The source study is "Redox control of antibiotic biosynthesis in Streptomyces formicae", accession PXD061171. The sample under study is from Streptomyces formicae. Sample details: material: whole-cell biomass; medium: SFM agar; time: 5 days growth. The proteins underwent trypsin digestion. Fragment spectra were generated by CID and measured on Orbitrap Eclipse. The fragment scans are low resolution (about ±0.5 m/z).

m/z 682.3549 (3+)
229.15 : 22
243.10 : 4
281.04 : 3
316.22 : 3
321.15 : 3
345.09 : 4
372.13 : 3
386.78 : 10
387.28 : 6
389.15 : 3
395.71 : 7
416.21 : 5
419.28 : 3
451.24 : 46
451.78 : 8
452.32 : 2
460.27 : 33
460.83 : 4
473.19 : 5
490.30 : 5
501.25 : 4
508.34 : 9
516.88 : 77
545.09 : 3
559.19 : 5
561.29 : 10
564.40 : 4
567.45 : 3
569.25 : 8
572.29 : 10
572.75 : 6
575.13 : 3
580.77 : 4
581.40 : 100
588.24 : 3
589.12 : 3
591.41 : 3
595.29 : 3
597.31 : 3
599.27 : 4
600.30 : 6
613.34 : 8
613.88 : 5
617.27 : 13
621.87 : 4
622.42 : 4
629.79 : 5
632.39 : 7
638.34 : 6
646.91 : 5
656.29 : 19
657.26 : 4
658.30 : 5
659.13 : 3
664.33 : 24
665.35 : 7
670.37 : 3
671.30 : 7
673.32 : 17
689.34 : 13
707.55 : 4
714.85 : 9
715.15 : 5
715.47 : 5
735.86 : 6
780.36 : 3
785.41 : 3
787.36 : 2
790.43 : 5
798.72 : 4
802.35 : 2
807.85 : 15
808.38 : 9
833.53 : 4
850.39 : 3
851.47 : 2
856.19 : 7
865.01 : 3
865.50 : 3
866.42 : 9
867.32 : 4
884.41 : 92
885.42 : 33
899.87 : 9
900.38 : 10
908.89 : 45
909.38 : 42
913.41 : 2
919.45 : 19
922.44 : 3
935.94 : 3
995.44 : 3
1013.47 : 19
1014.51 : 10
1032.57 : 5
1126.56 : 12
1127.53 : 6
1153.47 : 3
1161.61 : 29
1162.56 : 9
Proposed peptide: [TMTpro]-NAAQTELEPGLWDSPL (firm)
Modified residues: a TMTpro tag on the N-terminus
Elemental formula: C85[13C]7H142N20[15N]2O30
Protein's organism: Streptomyces formicae
Termini: one end was not made by the enzyme
Order taken from the database: G10-L11, P15-L16
Marked peaks: {"229.15": "y2 +PL", "316.22": "y3 +S", "617.27": "y5 +WD", "787.36": "y7 +GL", "884.41": "y8 +P", "1013.47": "y9 +E", "1126.56": "y10 +L", "419.28": "b1 +[TMTpro]-N", "490.30": "b2 +A", "561.29": "b3 +A", "689.34": "b4 +Q", "790.43": "b5 +T", "919.45": "b6 +E", "460.27": "b6²⁺", "1032.57": "b7 +L", "516.88": "b7²⁺", "1161.61": "b8 +E", "581.40": "b8²⁺", "714.85": "b11²⁺ +PGL", "807.85": "b12²⁺ +W", "908.89": "b14²⁺ +DS", "599.27": "y5-H2O", "866.42": "y8-H2O", "572.29": "b8-H2O²⁺", "899.87": "b14-H2O²⁺", "867.32": "y8-H2O 13C", "885.42": "y8 13C", "1127.53": "y10 13C", "1162.56": "b8 13C"}